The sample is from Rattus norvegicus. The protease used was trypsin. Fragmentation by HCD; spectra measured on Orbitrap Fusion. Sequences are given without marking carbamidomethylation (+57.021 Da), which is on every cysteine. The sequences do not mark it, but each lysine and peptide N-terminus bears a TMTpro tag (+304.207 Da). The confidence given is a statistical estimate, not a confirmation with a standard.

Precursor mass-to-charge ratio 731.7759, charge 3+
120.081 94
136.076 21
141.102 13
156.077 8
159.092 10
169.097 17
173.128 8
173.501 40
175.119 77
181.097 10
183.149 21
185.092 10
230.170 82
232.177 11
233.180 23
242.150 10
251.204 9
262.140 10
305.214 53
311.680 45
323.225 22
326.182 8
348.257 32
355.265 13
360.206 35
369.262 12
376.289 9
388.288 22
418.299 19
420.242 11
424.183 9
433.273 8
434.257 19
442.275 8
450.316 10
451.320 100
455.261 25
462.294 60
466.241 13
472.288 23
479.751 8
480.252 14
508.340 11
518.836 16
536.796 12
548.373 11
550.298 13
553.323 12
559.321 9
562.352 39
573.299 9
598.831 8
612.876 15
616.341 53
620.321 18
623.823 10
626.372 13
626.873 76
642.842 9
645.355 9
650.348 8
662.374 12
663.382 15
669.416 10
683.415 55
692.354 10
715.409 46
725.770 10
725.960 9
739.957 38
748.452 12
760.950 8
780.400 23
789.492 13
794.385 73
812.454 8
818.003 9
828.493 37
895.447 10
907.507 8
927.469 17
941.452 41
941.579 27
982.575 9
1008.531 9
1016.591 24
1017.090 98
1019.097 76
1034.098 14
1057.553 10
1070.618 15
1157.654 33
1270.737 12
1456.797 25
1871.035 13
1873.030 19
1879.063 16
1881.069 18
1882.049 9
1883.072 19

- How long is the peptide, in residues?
  It contains 15 residues.

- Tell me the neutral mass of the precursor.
  Taking the proton mass 1.00728 off the m/z and then multiplying by 3 gives 2192.306 Da.

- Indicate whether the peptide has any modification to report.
  None.

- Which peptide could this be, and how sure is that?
  KGEISELLVGSPSIR (0.99)

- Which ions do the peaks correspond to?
  175.119 y1 +R | 472.288 y4 +PSI | 559.321 y5 +S | 616.341 y6 +G | 715.409 y7 +V | 828.493 y8 +L | 941.579 y9 +L | 1070.618 y10 +E | 1157.654 y11 +S | 1270.737 y12 +I | 1456.797 y14 +GE | 369.262 b1++ +K | 462.294 b3++ +GE | 518.836 b4++ +I | 562.352 b5++ +S | 626.873 b6++ +E | 683.415 b7++ +L | 739.957 b8++ +L | 789.492 b9++ +V | 818.003 b10++ +G | 455.261 y4-NH3 | 725.770 p-H2O+++ | 305.214 intact tag

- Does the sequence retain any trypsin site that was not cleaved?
  Missed sites: 1, after K1.